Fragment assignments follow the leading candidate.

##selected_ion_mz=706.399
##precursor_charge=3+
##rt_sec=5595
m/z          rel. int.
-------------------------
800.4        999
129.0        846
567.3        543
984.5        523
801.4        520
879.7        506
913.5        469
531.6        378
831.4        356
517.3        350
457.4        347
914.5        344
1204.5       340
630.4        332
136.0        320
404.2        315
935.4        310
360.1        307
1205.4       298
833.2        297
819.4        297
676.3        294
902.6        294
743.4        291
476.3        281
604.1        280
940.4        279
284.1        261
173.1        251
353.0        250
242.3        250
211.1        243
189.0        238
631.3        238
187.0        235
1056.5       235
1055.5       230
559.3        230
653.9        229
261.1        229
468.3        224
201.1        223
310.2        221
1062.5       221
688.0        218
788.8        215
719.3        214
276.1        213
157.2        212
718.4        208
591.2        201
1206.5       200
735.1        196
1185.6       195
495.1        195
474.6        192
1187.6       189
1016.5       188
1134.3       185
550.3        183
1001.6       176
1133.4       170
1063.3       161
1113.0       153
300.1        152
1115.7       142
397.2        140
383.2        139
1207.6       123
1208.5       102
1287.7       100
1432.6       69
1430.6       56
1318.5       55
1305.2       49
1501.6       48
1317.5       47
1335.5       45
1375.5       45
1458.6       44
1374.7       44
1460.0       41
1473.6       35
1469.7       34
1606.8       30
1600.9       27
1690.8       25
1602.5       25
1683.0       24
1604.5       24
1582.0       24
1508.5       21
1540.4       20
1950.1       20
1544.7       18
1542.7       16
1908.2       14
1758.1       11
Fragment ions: 800.4 is y7; 129.0 is y1-18; 567.3 is b10^2; 984.5 is y9; 801.4 is y7 M+1; 913.5 is y8; 531.6 is b9^2; 831.4 is b7; 517.3 is y4; 457.4 is y8^2; 914.5 is y8 M+1; 1204.5 is b11; 630.4 is y5; 404.2 is y3; 360.1 is b6^2; 1205.4 is b11 M+1; 743.4 is y6; 189.0 is b2; 1055.5 is y10; 1062.5 is b9; 688.0 is b13^2; 276.1 is y2; 718.4 is b6; 1133.4 is b10; 1317.5 is b12; 1374.7 is b13; 1469.7 is b14-18; 1600.9 is b15
Best candidate: STPREFLCQAALGLILKEK
Reliability: 99%
Modifications: none; Formula: C95H161N25O27S; Share of listed intensity explained: 45%; Bond coverage: 12 of 18; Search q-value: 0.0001; Protein match: Methylcrotonoyl-CoA carboxylase subunit alpha, mitochondrial (mccc1.S, Q6GMB7); Observed mass: 2116.175 Da; Residues the ladder does not order: S1-T2, P3-F6, C8-Q9, E18-K19

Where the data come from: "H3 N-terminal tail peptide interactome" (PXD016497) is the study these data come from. Sample source (organism): Xenopus laevis. Sample conditions: material: egg extract; extract: biotinylated H3.3 N-terminal tail peptide pull-down, streptavidin beads. The protease used was trypsin. Fragmentation by HCD; spectra measured on Orbitrap Fusion. Low-resolution MS/MS; allow 0.5 m/z on fragment masses.